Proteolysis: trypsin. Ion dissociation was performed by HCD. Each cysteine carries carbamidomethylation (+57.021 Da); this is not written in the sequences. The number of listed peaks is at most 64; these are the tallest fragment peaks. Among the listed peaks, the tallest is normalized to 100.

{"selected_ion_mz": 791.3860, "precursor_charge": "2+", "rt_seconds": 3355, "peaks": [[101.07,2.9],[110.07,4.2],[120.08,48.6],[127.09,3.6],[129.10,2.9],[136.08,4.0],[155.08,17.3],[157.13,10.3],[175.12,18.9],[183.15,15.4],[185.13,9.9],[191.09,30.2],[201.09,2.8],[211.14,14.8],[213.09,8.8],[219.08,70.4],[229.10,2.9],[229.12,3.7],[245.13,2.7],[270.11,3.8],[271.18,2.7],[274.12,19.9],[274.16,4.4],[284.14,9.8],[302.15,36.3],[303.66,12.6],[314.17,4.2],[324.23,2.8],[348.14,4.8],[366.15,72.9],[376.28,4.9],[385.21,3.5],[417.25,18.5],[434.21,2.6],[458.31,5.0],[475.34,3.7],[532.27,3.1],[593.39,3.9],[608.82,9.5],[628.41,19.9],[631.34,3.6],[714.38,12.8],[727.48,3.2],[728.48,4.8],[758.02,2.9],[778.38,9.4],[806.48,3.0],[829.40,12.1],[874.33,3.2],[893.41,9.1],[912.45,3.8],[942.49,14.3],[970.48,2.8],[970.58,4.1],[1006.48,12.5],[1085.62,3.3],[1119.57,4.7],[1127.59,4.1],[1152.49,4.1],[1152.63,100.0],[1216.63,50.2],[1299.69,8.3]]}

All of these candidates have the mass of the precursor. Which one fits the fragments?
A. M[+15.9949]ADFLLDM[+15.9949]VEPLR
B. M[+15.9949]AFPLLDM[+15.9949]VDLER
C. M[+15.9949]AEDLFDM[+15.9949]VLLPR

M[+15.9949]AFPLLDM[+15.9949]VDLER, choice B.

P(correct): 99%
Annotation:
- 1152.63: y10-CH4SO
- 366.15: b3
- 219.08: b2
- 1216.63: y10
- 120.08: imm F
- 302.15: b3-CH4SO
- 191.09: a2
- 175.12: y1
- 417.25: y3
- 155.08: b2-CH4SO
- 183.15: internal PL-CO
- 211.14: internal PL
- 942.49: y8-CH4SO
- 714.38: y6-CH4SO
- 1006.48: y8
- 829.40: y7-CH4SO
- 608.82: y10(2+)
- 778.38: y6
- 893.41: y7
- 1299.69: y11-CH4SO
- 348.14: b3-H2O
- 1119.57: y9
- 229.12: internal LD
- 631.34: y5
- 532.27: y4
- 324.23: internal PLL
- 245.13: internal FP